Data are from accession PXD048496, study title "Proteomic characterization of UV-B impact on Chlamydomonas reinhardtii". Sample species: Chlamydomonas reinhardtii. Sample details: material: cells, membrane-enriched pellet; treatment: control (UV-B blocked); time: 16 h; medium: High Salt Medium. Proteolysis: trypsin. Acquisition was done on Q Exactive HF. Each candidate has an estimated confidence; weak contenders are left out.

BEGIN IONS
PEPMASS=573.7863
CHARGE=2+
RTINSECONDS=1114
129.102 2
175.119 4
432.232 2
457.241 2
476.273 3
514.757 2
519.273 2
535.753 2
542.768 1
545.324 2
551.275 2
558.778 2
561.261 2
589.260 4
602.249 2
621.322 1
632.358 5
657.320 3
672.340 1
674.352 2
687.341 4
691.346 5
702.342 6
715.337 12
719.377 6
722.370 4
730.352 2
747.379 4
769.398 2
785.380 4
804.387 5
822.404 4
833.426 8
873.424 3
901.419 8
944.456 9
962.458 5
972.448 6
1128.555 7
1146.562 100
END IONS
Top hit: (+27.99)-RENSSLWAR
Est. probability: 0.80
Observed mass: 1145.558 Da
Identified fragments: y1 (175.119), y3 (432.232), y4 (545.324), b5 (602.249), y5 (632.358), a6 (687.341), b6 (715.337), y6 (719.377), y7 (833.426), a7 (873.424), b7 (901.419), y8-H2O (944.456), y8 (962.458), b8 (972.448), precursor (1146.562)